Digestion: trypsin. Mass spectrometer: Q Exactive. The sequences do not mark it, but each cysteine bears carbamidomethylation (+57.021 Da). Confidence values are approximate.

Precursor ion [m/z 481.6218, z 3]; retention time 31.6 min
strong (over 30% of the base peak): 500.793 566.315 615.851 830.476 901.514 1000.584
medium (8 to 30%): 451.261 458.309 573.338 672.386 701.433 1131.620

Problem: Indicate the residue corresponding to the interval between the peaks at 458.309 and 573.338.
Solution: Gap of 115.029 observed, consistent with residue mass 115.027 for aspartate (D).

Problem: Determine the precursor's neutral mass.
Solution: Taking the proton mass 1.00728 off the m/z and then multiplying by 3 gives 1441.844 Da.

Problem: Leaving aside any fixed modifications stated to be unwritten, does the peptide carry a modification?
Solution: The answer is no.

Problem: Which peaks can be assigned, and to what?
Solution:
ion	m/z
y4	458.309
y5	573.338
y6	701.433
y7	830.476
y8	901.514
y8^2	451.261
y9	1000.584
y9^2	500.793
y10	1131.620
y10^2	566.315
y11^2	615.851
y12^2	672.386

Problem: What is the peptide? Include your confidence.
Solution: VLVMVAEKDALVR 0.99

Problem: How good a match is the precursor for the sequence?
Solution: Compared with the calculated m/z (481.6182), the error amounts to +7.5 ppm.